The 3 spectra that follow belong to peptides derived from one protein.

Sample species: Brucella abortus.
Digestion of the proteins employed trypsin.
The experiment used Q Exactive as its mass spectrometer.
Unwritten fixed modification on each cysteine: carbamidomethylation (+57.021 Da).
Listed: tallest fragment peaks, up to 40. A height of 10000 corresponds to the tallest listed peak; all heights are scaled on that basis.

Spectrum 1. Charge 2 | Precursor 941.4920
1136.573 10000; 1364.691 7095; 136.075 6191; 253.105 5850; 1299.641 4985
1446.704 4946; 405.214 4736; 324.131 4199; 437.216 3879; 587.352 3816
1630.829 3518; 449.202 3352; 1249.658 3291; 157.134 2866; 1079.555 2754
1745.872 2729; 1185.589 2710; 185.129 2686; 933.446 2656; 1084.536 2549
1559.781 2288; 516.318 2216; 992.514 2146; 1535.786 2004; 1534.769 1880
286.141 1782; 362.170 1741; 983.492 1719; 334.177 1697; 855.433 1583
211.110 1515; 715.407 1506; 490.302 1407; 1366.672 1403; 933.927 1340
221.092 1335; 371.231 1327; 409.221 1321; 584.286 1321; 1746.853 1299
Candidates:
1) ALYGIDLGSNYQAQQLK | 0.99
Matched peaks: 136.075 imm. Y, 157.134 a2, 185.129 b2, 221.092 int(YG), 286.141 int(GID), 334.177 int(LYG), 371.231 y3-17, 405.214 b4, 449.202 int(YGID), 516.318 y4, 587.352 y5, 715.407 y6, 992.514 y8, 1079.555 y9, 1136.573 y10, 1249.658 y11, 1364.691 y12, 1366.672 b13, 1534.769 y14
Apparently also in the isolation window: HDALFNTTQFGYIAER, charge 2, m/z 941.96; its peaks: 324.131 b3, 437.216 b4, 584.286 b5, 855.433 y7, 983.492 y8, 1185.589 y10, 1299.641 y11, 1446.704 y12, 1559.781 y13, 1630.829 y14

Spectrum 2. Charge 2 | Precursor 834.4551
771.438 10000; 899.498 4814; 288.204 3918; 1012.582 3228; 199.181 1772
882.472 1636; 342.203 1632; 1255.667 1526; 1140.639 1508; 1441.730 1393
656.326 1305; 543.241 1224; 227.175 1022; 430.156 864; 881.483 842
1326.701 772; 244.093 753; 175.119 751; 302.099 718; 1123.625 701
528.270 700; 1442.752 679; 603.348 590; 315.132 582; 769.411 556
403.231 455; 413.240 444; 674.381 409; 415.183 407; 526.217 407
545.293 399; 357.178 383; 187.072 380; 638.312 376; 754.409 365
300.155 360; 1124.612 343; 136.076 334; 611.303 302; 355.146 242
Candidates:
1) LLDADQIQPASLDLR | 0.99
Matched peaks: 175.119 y1, 187.072 int(DA), 199.181 a2, 227.175 b2, 244.093 int(DQ), 288.204 y2, 300.155 int(LDA), 302.099 int(DAD), 315.132 int(ADQ), 342.203 b3, 357.178 int(DQI), 403.231 y3, 413.240 b4, 415.183 int(LDAD), 430.156 int(DADQ), 528.270 b5, 603.348 y5, 638.312 b6-18, 656.326 b6, 674.381 y6, 754.409 y7-17, 769.411 b7, 771.438 y7, 881.483 y8-18, 882.472 y8-17, 899.498 y8, 1012.582 y9, 1140.639 y10, 1255.667 y11, 1326.701 y12, 1441.730 y13

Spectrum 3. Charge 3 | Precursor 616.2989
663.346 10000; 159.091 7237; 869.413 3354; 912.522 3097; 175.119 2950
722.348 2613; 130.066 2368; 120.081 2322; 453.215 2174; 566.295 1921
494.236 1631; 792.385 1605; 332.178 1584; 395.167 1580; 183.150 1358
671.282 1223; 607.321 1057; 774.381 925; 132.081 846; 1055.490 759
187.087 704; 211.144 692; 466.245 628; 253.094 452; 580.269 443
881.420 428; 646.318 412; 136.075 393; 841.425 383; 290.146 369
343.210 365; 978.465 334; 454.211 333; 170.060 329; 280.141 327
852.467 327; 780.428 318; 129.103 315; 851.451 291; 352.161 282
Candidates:
1) AAHDVLDFWEPLYDR | 0.99
Matched peaks: 120.081 imm. F, 136.075 imm. Y, 159.091 imm. W, 175.119 y1, 183.150 int(PL-28), 211.144 int(PL), 253.094 int(HD), 280.141 b3, 290.146 y2, 332.178 y5^2, 352.161 int(HDV), 395.167 b4, 453.215 y3, 494.236 b5, 566.295 y4, 607.321 b6, 646.318 y5-17, 663.346 y5, 722.348 b7, 774.381 y6-18, 792.385 y6, 841.425 a8, 869.413 b8, 978.465 y7, 1055.490 b9

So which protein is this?
Uncharacterized protein (BruAb1_0332, Q57F52).

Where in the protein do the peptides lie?
LLDADQIQPASLDLR (28-42), AAHDVLDFWEPLYDR (229-243), ALYGIDLGSNYQAQQLK (341-357).

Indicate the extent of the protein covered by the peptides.
Sequence coverage is 13% (47 of 363 residues).